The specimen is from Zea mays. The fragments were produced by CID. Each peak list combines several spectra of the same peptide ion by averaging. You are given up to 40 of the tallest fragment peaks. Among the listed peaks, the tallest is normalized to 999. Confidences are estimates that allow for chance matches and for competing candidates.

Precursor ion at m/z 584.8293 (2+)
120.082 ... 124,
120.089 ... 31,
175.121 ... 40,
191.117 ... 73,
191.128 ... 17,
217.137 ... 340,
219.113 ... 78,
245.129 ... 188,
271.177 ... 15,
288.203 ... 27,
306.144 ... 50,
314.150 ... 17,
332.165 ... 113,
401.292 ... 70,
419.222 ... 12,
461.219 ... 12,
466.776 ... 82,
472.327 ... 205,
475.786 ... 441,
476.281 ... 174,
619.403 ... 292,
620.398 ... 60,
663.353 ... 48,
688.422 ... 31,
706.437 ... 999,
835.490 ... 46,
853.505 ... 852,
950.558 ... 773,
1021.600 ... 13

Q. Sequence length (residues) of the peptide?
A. 10 residues in total.

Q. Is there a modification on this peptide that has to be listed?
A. None.

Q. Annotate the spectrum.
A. 706.437 [y6], 853.505 [y7], 950.558 [y8], 475.786 [y8^2], 217.137 [internal-PF-CO], 619.403 [y5], 472.327 [y4], 245.129 [internal-PF], 476.281 [y8^2 M+1], 120.082 [imm F], 332.165 [internal-PFS], 466.776 [y8-H2O^2], 219.113 [b2], 191.117 [a2], 401.292 [y3], 620.398 [y5 M+1], 306.144 [internal-SFA], 663.353 [internal-PFSFAL], 835.490 [y7-H2O], 175.121 [y1], 688.422 [y6-H2O], 288.203 [y2], 314.150 [internal-PFS-H2O], 271.177 [y2-NH3], 1021.600 [y9]

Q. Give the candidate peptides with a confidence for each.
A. FAPFSFALIR - 99%

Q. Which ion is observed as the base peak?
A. At m/z 706.437 the ion is y6, which denotes the last 6 residues (SFALIR), charge 1+.

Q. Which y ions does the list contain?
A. y1, y2, y3, y4, y5, y6, y7, y8 and y9.

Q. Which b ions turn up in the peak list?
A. b2.

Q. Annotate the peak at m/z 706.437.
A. The ion y6 accounts for m/z 706.437: the last 6 residues (SFALIR), charge 1+.